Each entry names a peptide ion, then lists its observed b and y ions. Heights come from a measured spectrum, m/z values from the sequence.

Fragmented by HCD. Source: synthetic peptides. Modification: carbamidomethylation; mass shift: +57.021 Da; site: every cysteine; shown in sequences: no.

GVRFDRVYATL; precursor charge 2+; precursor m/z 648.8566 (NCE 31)
132.10 | 27.1 [y1]
157.10 | 10.6 [b2]
233.15 | 77.9 [y2]
304.19 | 10.5 [y3]
313.20 | 28.1 [b3]
366.20 | 41.9 [b6(2+)]
415.74 | 17.3 [b7(2+)]
497.27 | 27.3 [b8(2+)]
532.79 | 30.8 [b9(2+)]
570.81 | 16.5 [y9(2+)]
575.29 | 100.0 [b5]
583.31 | 40.6 [b10(2+)]
722.42 | 76.1 [y6]
837.45 | 13.0 [y7]
984.51 | 64.2 [y8]

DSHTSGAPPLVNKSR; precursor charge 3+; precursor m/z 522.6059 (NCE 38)
175.12 | 35.4 [y1]
252.65 | 5.2 [y4(2+)]
262.15 | 11.8 [y2]
302.18 | 4.9 [y5(2+)]
328.64 | 5.4 [b7(2+)]
340.13 | 17.3 [b3]
377.16 | 36.3 [b8(2+)]
390.25 | 14.7 [y3]
407.25 | 30.7 [y7(2+)]
425.69 | 6.6 [b9(2+)]
441.17 | 10.5 [b4]
455.78 | 57.6 [y8(2+)]
504.29 | 56.7 [y4]
585.23 | 16.7 [b6]
603.36 | 72.8 [y5]
656.26 | 100.0 [b7]
716.44 | 39.3 [y6]
753.32 | 10.2 [b8]
813.49 | 86.4 [y7]
910.55 | 12.2 [y8]

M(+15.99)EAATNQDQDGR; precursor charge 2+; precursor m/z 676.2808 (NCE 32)
175.12 | 100.0 [y1]
232.14 | 23.9 [y2]
277.09 | 37.6 [b2]
347.17 | 5.5 [y3]
348.12 | 45.5 [b3]
475.23 | 15.4 [y4]
590.25 | 14.1 [y5]
718.31 | 16.9 [y6]
832.35 | 21.8 [y7]
933.40 | 47.2 [y8]
1004.44 | 48.2 [y9]
1075.48 | 38.0 [y10]

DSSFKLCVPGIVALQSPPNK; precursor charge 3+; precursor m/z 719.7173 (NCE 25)
147.11 | 18.0 [y1]
228.13 | 7.7 [y4(2+)]
261.16 | 16.0 [y2]
358.21 | 7.1 [y3]
392.22 | 6.1 [y7(2+)]
419.69 | 7.5 [b7(2+)]
427.74 | 7.7 [y8(2+)]
455.26 | 100.0 [y4]
477.27 | 22.8 [y9(2+)]
542.29 | 65.7 [y5]
546.26 | 16.2 [b10(2+)]
602.81 | 45.5 [b11(2+)]
610.85 | 62.3 [y12(2+)]
652.34 | 61.1 [b12(2+)]
670.35 | 56.7 [y6]
678.35 | 8.9 [b6]
687.86 | 58.0 [b13(2+)]
783.44 | 57.2 [y7]
838.38 | 19.8 [b7]
851.95 | 27.0 [b16(2+)]
854.47 | 69.1 [y8]
937.44 | 96.3 [b8]
949.00 | 10.0 [b18(2+)]
953.54 | 58.9 [y9]
1091.52 | 39.6 [b10]
1204.60 | 32.0 [b11]
1220.70 | 13.0 [y12]
1303.67 | 11.7 [b12]

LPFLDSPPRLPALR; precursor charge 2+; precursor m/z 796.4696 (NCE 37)
175.12 | 36.4 [y1]
211.14 | 15.2 [b2]
288.20 | 1.7 [y2]
358.21 | 17.3 [b3]
411.77 | 1.6 [y7(2+)]
456.29 | 9.6 [y4]
460.30 | 14.2 [y8(2+)]
471.30 | 2.1 [b4]
503.81 | 100.0 [y9(2+)]
561.32 | 1.8 [y10(2+)]
569.38 | 6.1 [y5]
586.32 | 4.9 [b5]
617.87 | 2.0 [y11(2+)]
652.87 | 1.1 [b12(2+)]
673.36 | 1.4 [b6]
691.40 | 3.8 [y12(2+)]
739.93 | 15.6 [y13(2+)]
822.53 | 1.4 [y7]
919.58 | 3.7 [y8]
1006.62 | 5.1 [y9]
1023.56 | 2.3 [b9]
1121.64 | 2.2 [y10]
1136.65 | 1.3 [b10]
1234.73 | 1.2 [y11]
1304.74 | 2.2 [b12]
1381.80 | 1.2 [y12]
1417.82 | 3.1 [b13]